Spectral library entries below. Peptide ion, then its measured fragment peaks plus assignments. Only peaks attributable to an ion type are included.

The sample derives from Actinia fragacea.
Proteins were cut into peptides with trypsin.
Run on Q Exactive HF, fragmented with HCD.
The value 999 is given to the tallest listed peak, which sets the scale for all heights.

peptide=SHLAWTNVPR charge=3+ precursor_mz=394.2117
  {110.071, 999} "imm(H)"
  {159.091, 769} "imm(W)"
  {175.118, 760} "y1"
  {186.123, 169} "y3 2+"
  {225.097, 642} "b2"
  {255.143, 192} "y2-NH3"
  {272.171, 842} "y2"
  {338.181, 509} "b3"
  {371.240, 276} "y3"
  {409.217, 386} "b4"
  {468.254, 238} "y4-NH3"
  {485.281, 540} "y4"
Confidence in the match: 0.99

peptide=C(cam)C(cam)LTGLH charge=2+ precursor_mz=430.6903
  {110.071, 384} "imm(H)"
  {133.042, 332} "a1"
  {143.117, 22} "GL-CO internal"
  {156.076, 999} "y1"
  {171.112, 32} "GL internal"
  {197.128, 22} "LT-H2O internal"
  {215.138, 25} "LT internal"
  {246.126, 32} "C(cam)L-CO internal"
  {254.149, 51} "LTG-H2O internal"
  {269.159, 73} "y2"
  {272.159, 35} "LTG internal"
  {274.121, 24} "C(cam)L internal"
  {293.072, 54} "a2"
  {303.056, 19} "b2-H2O"
  {321.067, 147} "b2"
  {326.181, 170} "y3"
  {409.217, 38} "y4-H2O"
  {421.683, 47} "prec-H2O 2+"
  {427.227, 298} "y4"
  {434.150, 35} "b3"
  {522.301, 48} "y5-H2O"
  {540.311, 171} "y5"
  {574.206, 29} "b5-H2O"
  {700.341, 80} "y6"
Confidence in the match: 0.99